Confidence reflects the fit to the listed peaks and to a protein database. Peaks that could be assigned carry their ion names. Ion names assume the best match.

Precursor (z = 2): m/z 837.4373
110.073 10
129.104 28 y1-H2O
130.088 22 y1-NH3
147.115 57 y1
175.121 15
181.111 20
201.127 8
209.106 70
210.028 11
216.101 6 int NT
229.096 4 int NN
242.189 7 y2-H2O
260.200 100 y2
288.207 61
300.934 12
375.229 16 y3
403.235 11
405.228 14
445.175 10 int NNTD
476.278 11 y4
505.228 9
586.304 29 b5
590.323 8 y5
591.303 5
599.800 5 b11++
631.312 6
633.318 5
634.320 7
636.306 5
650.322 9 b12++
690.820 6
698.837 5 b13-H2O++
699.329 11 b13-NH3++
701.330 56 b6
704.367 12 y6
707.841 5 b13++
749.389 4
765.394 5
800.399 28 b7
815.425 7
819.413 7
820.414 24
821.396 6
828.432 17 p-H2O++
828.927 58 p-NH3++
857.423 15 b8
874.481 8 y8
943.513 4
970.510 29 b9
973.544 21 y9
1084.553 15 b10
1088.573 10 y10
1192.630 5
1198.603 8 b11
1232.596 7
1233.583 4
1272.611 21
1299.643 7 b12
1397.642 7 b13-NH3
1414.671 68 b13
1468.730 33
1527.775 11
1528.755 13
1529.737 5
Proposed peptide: RVNTDDVGLNNTDIK (confidence 99%)
Modified residues: none
Calculated mass: 1672.8380 Da
Precursor mass error: +13.1 ppm
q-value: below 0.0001
Measured neutral mass: 1672.860 Da
Residues the ladder does not order: R1-D5

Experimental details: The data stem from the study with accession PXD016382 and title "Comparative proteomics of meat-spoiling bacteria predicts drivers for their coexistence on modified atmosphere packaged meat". Sample details: material: bacterial cells; medium: meat simulation medium; time: exponential growth phase. The proteins were cleaved with trypsin. Data were collected with HCD fragmentation on Q Exactive HF-X.